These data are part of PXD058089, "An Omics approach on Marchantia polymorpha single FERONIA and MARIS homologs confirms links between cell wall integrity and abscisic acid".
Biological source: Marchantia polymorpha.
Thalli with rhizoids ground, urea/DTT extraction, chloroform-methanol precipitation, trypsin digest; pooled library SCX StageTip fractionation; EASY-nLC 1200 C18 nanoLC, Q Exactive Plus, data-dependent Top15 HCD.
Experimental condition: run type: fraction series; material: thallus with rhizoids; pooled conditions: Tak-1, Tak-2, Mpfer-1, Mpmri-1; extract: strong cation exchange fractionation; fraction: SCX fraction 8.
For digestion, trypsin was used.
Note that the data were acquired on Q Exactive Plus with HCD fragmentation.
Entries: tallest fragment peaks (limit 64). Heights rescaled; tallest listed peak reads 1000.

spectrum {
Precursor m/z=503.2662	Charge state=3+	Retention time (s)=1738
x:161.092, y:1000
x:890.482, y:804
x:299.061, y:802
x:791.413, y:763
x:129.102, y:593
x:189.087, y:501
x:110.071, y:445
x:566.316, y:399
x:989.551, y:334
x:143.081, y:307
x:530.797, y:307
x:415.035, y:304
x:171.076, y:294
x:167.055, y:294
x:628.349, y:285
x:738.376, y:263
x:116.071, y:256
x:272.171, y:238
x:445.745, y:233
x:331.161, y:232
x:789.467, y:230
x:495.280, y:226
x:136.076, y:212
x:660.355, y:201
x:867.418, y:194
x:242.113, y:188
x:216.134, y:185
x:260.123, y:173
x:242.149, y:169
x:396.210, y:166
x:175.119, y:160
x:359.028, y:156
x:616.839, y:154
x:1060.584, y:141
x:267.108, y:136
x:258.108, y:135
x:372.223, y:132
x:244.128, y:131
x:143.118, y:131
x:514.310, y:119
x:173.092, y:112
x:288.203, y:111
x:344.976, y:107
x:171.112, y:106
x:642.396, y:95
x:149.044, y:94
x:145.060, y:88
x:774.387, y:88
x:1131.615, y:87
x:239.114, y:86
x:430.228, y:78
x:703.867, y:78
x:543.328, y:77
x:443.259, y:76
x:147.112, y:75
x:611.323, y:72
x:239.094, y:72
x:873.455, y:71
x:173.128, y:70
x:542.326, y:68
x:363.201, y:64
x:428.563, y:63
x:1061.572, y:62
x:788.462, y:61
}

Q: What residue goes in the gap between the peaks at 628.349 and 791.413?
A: The spacing comes out at 163.064. That corresponds to tyrosine (Y), residue mass 163.063.

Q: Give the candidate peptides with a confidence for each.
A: TSSTAAVVYNNKPR
Conf.: near certain

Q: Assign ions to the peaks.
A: Y immonium (136.076) | AA internal (143.081) | AV-CO internal (143.118) | a2+ (161.092) | b2-H2O+ (171.076) | AV internal (171.112) | TA internal (173.092) | y1+ (175.119) | b2+ (189.087) | STA-H2O internal (242.113) | AAV internal (242.149) | TAA internal (244.128) | b3-H2O+ (258.108) | STA internal (260.123) | y2+ (272.171) | STAA internal (331.161) | y6++ (396.210) | y7++ (445.745) | y8++ (495.280) | y4+ (514.310) | y9++ (530.797) | y10++ (566.316) | y5-NH3+ (611.323) | y11++ (616.839) | y5+ (628.349) | y12++ (660.355) | y13++ (703.867) | y6-NH3+ (774.387) | y6+ (791.413) | y7-NH3+ (873.455) | y7+ (890.482) | y8+ (989.551) | y9+ (1060.584) | y10+ (1131.615)